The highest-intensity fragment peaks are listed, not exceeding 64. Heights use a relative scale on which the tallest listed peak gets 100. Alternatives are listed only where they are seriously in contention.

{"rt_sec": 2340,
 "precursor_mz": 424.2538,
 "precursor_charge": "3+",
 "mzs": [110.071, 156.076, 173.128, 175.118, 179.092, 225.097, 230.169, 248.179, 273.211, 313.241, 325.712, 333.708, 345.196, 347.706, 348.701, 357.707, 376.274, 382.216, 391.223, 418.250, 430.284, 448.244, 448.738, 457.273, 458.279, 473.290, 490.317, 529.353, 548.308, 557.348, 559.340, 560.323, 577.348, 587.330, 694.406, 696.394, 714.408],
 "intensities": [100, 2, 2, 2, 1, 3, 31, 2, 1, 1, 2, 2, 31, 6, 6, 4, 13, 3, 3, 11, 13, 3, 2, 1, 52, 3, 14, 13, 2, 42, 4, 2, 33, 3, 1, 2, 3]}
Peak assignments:
mz,ion
376.274,y1+
490.317,y2+
577.348,y3+
714.408,y4+
357.707,y4++
345.196,b1+
458.279,b2+
557.348,b3+
694.406,b4+
347.706,b4++
391.223,b5++
448.244,b6++
473.290,y2-NH3+
559.340,y3-H2O+
560.323,y3-NH3+
696.394,y4-H2O+
348.701,y4-H2O++
382.216,b5-H2O++
430.284,a2+
529.353,a3+
418.250,precursor-H2O+++
225.097,int(HS)
110.071,immonium H
230.169,intact tag
Best match: (tmt)-DLVHSNK(tmt)
Conf.: near certain
Not ruled out: none
PTMs: a TMT 6/10/11-plex tag on the N-terminus and a TMT 6/10/11-plex tag on K7
Monoisotopic mass: 1269.7447 Da
Backbone bonds with an ion: 6 of 6
Organism: Mus musculus
Precursor neutral mass: 1269.740 Da
Residues the ladder does not order: none

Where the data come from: Species of origin: Mus musculus. Experimental condition: material: CD4+ T cell blasts; extract: streptavidin affinity purification; mixed: p110δ-AviTag vs control pull-down, unstimulated vs TCR-stimulated. Enzyme used for proteolysis: trypsin. Fragmentation: HCD; instrument: Q Exactive Plus.